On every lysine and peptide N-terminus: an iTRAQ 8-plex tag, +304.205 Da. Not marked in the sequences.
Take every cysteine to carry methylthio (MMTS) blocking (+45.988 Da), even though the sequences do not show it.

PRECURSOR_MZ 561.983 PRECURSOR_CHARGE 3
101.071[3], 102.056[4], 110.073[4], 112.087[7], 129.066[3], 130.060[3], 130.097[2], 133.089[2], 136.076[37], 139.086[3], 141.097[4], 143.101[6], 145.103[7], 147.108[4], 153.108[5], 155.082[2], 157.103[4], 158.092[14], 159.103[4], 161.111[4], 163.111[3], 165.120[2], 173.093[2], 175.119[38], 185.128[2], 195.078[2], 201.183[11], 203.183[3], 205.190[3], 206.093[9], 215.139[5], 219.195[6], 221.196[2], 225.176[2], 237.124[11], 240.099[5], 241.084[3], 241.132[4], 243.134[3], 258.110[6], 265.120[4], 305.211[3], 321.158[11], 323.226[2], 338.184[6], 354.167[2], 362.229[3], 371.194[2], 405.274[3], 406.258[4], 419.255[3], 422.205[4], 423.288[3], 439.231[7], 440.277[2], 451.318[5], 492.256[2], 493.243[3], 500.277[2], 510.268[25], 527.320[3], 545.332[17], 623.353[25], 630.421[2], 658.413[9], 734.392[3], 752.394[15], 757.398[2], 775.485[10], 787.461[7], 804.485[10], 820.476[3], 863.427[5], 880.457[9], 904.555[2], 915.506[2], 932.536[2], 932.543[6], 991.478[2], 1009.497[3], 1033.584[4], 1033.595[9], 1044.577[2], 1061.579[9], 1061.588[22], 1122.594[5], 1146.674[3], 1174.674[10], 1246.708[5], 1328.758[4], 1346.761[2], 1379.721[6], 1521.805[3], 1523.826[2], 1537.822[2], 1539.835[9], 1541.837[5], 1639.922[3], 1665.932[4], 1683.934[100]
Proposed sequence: TRLEQEIATYR (very high)
Molecular formula: C66[13C]7H122N21[15N]O23; Calculated mass: 1682.9258 Da; Matched intensity: 67%; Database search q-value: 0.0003; Measured neutral mass: 1682.927 Da; Stretches of unproven order: R2-L3
Labelled peaks:
imm(Q) 101.071
imm(E) 102.056
imm(R-NH3) 112.087
imm(Y) 136.076
int(AT-H2O) 155.082
y1-NH3 158.092
int(AT) 173.093
y1 175.119
int(IA) 185.128
int(LE-CO) 215.139
int(TY-CO) 237.124
int(EQ-H2O) 240.099
int(LE) 243.134
int(EQ) 258.110
int(TY) 265.120
tag ion 305.211
y2-NH3 321.158
y2 338.184
int(LEQ) 371.194
b1 406.258
y3-NH3 422.205
y3 439.231
y4-H2O 492.256
y4-NH3 493.243
y4 510.268
b2-NH3 545.332
y5 623.353
y6-H2O 734.392
y6 752.394
b4-NH3 787.461
b4 804.485
y7-NH3 863.427
y7 880.457
a5 904.555
b5 932.543
y8-H2O 991.478
y8 1009.497
a6 1033.595
b6 1061.588
a7 1146.674
b7 1174.674
b9-H2O 1328.758
b9 1346.761
parent 1683.934

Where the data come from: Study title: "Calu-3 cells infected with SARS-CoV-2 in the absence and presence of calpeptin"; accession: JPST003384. Species sampled: Homo sapiens. Conditions of this sample: strain: Calu-3; material: cells. The peptides result from digestion with trypsin. The mass spectrometer was TripleTOF 5600.